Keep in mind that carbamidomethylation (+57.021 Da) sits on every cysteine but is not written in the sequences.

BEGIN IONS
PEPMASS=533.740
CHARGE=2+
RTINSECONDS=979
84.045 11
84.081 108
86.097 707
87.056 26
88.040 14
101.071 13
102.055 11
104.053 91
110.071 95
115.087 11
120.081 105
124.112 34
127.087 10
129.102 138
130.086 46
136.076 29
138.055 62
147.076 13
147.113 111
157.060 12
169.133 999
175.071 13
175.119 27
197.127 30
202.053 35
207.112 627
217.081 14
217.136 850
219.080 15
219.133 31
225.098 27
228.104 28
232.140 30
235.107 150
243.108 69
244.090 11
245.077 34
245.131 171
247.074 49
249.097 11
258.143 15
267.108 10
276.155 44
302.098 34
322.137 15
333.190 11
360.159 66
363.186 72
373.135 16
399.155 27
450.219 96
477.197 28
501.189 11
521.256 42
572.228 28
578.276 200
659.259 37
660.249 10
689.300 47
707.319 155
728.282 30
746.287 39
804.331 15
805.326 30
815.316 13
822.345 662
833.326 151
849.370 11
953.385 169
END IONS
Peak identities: 147.113 [y1 +K], 276.155 [y2 +E], 363.186 [y3 +S], 450.219 [y4 +S], 521.256 [y5 +A], 578.276 [y6 +G], 707.319 [y7 +E], 822.345 [y8 +D], 953.385 [y9 +M], 477.197 [y9++], 245.131 [b2 +LM], 360.159 [b3 +D], 129.102 [y1-H2O], 130.086 [y1-NH3], 258.143 [y2-H2O], 804.331 [y8-H2O], 805.326 [y8-NH3], 217.136 [a2], 147.076 [internal SS-CO], 157.060 [internal SS-H2O], 175.071 [internal SS], 217.081 [internal SE], 219.080 [internal MD-CO], 245.077 [internal DE], 247.074 [internal MD], 302.098 [internal DEG], 373.135 [internal DEGA], 84.045 [Imm-E-H2O], 84.081 [Imm-K-NH3], 86.097 [Imm-L/I], 88.040 [Imm-D], 102.055 [Imm-E], 104.053 [Imm-M]
Sequence: LMDEGASSEK
Reliability: 0.99
Theoretical neutral mass: 1065.4648 Da
Bond coverage: 9 of 9
Protein: Retinoblastoma-binding protein 5 (RBBP5, Q15291)
Residues the ladder does not order: none

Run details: Organism of origin: Homo sapiens. Recorded for this sample: strain: K562; treatment: none (nuclear proteome); extract: nuclear extract, FASP digest; method: label-free, SAX fractionation; fraction: SAX pH 8. Peptide fragmentation: HCD.